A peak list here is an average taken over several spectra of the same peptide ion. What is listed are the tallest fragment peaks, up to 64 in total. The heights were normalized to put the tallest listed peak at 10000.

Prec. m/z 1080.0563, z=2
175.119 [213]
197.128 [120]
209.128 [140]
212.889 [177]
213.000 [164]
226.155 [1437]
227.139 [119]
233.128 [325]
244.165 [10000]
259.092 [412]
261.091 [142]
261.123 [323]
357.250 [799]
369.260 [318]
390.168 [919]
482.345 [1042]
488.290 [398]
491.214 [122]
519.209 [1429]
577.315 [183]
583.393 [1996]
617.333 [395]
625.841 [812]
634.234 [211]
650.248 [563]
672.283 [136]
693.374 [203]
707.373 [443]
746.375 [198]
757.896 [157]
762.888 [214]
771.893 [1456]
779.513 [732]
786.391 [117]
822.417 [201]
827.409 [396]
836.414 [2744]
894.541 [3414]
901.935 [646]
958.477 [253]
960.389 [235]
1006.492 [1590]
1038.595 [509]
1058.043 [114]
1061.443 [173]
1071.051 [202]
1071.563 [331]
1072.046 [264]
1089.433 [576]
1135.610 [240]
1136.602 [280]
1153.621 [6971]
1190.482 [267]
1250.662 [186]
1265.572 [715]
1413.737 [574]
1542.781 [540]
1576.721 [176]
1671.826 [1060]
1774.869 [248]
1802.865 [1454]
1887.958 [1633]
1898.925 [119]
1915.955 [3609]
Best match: RLVITPVDGSDPYEEMIPK
ID confidence: almost certain
Close rivals: none in contention
Mods: none | Molecular formula: C96H155N23O31S | Calculated monoisotopic mass: 2158.0980 Da | Backbone bonds with an ion: 13 of 18 | Source protein: DNA-directed RNA polymerase subunit beta' (rpoC, P0A8T7) | Residues: 1174-1192
Peak assignments:
ion	m/z
internal PV	197.13
y2-H2O	226.16
y2-NH3	227.14
internal PY-CO	233.13
y2	244.17
internal EE	259.09
internal EM	261.09
internal PY	261.12
y3	357.25
b3	369.26
internal PYE	390.17
b4	482.35
y4	488.29
internal PYEE	519.21
b11²⁺	577.32
b5	583.39
y5	617.33
b12²⁺	625.84
internal PYEEM	650.25
b13²⁺	707.37
y6	746.38
b14-H2O²⁺	762.89
b14²⁺	771.89
b7	779.51
b15-H2O²⁺	827.41
b15²⁺	836.41
b8	894.54
b16²⁺	901.94
b17²⁺	958.48
y8	1006.49
b10	1038.60
prec-H2O²⁺	1071.05
prec-H2O²⁺ isotope	1071.56
b11-H2O	1135.61
b11-NH3	1136.60
b11	1153.62
y11	1265.57
b13	1413.74
b14	1542.78
y14	1576.72
b15	1671.83
a16	1774.87
b16	1802.87
a17	1887.96
b17-NH3	1898.93
b17	1915.96

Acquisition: The analysed material came from Escherichia coli. MS/MS fragmentation: HCD.